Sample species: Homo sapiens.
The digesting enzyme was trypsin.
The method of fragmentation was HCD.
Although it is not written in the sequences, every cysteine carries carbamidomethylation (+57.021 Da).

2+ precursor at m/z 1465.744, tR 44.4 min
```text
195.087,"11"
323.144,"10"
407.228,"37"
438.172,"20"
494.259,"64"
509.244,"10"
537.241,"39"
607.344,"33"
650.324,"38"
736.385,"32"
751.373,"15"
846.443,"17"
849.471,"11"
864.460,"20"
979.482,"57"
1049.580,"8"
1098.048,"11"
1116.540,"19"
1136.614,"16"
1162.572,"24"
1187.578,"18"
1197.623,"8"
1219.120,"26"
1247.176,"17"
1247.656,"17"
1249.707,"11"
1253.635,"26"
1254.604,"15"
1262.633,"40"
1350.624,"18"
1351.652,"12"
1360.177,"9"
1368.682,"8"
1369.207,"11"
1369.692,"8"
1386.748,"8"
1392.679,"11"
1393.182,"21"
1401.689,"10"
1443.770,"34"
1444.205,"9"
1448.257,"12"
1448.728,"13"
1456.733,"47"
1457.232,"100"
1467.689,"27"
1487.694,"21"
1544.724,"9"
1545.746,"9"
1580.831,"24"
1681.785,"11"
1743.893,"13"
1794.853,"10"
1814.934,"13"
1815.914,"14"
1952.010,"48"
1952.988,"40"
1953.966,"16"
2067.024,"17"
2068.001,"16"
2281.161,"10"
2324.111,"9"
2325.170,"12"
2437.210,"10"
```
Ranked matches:
- GHQDVITLDHAYHGHLSSLIEISPYK [very high]
Mods: none; Molecular formula: C132H200N36O40; Precursor neutral mass: 2929.473 Da
Peak annotations: b2 (195.09); b3 (323.14); y3 (407.23); b4 (438.17); y4 (494.26); a5 (509.24); b5 (537.24); y5 (607.34); b6 (650.32); y6 (736.39); b7 (751.37); b8-H2O (846.44); y7 (849.47); b8 (864.46); b9 (979.48); y9 (1049.58); b20(2+) (1098.05); b10 (1116.54); y10 (1136.61); b21(2+) (1162.57); b11 (1187.58); y21(2+) (1197.62); b22(2+) (1219.12); y22(2+) (1247.18); y11 (1249.71); b23-H2O(2+) (1253.64); b23(2+) (1262.63); b12 (1350.62); y24-NH3(2+) (1360.18); y24(2+) (1368.68); y12 (1386.75); b25(2+) (1392.68); b25(2+) M+1 (1393.18); y13 (1443.77); p-H2O(2+) (1456.73); p-NH3(2+) (1457.23); b13 (1487.69); b14 (1544.72); y14 (1580.83); b15 (1681.79); y15 (1743.89); b16 (1794.85); y16 (1814.93); y17 (1952.01); y18 (2067.02); y20 (2281.16); b21 (2324.11); b22 (2437.21)